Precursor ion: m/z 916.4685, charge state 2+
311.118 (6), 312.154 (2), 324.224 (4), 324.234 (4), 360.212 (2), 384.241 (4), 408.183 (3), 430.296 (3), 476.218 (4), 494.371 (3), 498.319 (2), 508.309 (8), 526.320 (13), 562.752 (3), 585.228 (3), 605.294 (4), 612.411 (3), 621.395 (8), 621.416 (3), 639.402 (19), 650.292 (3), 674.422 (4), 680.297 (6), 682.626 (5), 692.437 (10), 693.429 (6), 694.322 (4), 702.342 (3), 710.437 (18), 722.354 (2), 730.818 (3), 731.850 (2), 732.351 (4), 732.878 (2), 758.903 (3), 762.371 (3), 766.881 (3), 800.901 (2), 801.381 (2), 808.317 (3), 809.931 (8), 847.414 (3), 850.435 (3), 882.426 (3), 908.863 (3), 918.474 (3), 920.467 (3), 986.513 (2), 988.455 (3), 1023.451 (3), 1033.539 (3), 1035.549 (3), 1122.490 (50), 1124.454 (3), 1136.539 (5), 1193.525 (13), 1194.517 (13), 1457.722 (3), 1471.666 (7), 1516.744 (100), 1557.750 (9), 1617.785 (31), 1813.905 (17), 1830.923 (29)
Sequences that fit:
#1 TLTPLLAPDVMDNFER, very likely
Modifications: none; Formula: C81H130N20O26S; Calculated mass: 1830.9186 Da; Precursor mass error: +2.1 ppm; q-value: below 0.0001; From protein: Tim44-like domain protein (CCNA_03857, A0A0H3CE89); Protein positions: 97-112; Taxon: Caulobacter vibrioides; Neutral mass: 1830.922 Da
Interpreted peaks:
- int. PDV, 312.154
- int. PLL, 324.224
- b5-H2O, 508.309
- b5, 526.320
- b6-H2O, 621.395
- b6, 639.402
- y5, 680.297
- b7-H2O, 692.437
- b7, 710.437
- y9, 1122.490
- y10, 1193.525
- y13, 1516.744
- y14, 1617.785

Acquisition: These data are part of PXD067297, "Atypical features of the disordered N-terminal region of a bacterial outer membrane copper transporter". Organism(s): Caulobacter vibrioides NA1000. Conditions of this sample: strain: NA1000; medium: PYE. Peptides were generated by digestion with trypsin. Instrument of acquisition: timsTOF Pro.